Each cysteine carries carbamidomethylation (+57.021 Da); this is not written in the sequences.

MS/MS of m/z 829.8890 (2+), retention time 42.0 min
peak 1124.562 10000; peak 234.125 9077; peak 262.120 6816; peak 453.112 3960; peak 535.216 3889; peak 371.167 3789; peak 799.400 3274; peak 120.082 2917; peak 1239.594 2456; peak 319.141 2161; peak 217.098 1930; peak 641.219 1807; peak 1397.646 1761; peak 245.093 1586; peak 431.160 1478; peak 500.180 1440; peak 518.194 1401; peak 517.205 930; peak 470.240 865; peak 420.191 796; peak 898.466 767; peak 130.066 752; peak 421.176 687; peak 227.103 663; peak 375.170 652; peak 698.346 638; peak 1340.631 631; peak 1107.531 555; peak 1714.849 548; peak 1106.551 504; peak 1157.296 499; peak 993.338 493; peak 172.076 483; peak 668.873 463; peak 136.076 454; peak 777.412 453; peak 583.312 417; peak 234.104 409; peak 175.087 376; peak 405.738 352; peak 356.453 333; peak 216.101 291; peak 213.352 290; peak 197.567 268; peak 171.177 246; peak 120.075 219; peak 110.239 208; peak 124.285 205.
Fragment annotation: 234.104 [y2 +NT] | 371.167 [y3 +H] | 470.240 [y4 +V] | 583.312 [y5 +L] | 698.346 [y6 +D] | 799.400 [y7 +T] | 898.466 [y8 +V] | 1124.562 [y10 +PE] | 1239.594 [y11 +D] | 1340.631 [y12 +T] | 1397.646 [y13 +G] | 262.120 [b2 +NF] | 319.141 [b3 +G] | 420.191 [b4 +T] | 535.216 [b5 +D] | 216.101 [y2-H2O] | 1106.551 [y10-H2O] | 1107.531 [y10-NH3] | 245.093 [b2-NH3] | 517.205 [b5-H2O] | 518.194 [b5-NH3] | 234.125 [a2] | 227.103 [int PE] | 421.176 [int FGTD] | 120.082 [imm(F)]
Peptide: NFGTDPEVTDLVHNT (confidence 0.99)
Modifications: none
Precursor mass error: +3.1 ppm
Order not fixed by the main ion series: N1-F2, P6-E7, N14-T15

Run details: Sample: Homo sapiens. Note that fragmentation was by HCD.